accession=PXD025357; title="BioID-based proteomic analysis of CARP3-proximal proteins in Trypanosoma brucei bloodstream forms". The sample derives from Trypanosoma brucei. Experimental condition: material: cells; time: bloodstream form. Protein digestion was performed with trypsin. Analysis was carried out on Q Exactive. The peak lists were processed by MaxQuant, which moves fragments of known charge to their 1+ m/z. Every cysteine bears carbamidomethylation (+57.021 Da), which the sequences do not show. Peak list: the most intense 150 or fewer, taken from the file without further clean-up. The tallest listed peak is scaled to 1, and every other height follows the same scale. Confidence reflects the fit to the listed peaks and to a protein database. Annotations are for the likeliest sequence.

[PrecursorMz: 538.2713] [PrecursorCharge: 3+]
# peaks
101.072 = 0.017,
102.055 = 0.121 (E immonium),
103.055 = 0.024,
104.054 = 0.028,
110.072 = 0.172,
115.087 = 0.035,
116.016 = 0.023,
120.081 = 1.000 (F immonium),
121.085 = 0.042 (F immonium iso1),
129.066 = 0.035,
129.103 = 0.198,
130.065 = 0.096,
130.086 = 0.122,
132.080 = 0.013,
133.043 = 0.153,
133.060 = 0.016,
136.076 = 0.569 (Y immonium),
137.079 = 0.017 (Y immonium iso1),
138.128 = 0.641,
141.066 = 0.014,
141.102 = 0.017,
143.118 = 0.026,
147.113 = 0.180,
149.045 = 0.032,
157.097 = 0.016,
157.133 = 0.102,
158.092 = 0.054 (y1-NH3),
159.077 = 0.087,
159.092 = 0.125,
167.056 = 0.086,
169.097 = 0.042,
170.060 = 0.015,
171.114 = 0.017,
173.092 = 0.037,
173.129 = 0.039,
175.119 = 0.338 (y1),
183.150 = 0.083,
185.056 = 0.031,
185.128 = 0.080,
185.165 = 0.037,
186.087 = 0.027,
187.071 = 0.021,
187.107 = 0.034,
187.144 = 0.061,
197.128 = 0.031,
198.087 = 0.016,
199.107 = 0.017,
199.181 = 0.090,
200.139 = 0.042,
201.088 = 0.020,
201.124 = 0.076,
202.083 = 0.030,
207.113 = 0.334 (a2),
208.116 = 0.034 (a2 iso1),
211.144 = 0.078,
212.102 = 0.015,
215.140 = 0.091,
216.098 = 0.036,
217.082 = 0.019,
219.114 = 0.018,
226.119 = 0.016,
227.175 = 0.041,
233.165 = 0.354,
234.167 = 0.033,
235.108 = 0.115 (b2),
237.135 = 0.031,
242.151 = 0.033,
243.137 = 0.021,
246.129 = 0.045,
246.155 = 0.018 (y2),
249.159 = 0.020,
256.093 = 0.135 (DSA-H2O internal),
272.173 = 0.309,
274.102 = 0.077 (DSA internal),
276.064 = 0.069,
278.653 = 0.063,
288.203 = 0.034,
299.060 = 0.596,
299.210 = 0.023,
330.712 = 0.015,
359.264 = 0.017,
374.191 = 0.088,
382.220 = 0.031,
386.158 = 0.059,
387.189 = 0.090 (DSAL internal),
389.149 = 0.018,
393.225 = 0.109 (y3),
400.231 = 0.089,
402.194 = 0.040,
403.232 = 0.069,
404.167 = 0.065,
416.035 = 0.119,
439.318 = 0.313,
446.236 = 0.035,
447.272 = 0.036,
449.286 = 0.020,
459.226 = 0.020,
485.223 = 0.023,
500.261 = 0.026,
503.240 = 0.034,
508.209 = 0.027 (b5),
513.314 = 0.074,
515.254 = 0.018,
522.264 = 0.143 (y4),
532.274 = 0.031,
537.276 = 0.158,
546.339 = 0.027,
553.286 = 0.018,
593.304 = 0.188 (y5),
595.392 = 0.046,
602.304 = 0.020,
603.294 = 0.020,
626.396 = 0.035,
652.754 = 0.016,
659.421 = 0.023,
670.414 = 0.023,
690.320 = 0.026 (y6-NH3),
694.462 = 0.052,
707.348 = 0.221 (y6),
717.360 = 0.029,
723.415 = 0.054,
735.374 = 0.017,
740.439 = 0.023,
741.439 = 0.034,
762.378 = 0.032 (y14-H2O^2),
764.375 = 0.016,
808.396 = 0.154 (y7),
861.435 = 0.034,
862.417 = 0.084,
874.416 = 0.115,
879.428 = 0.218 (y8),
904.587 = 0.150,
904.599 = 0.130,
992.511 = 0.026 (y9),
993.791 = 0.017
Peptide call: AYDSALLATNAEFAR (99%)
Modifications: none; Chemical formula: C71H109N19O24; Theoretical neutral mass: 1611.7893 Da; Bonds covered: 11 of 14; Organism: Trypanosoma brucei; Observed mass: 1611.792 Da; Stretches of unproven order: A1-Y2, D3-A5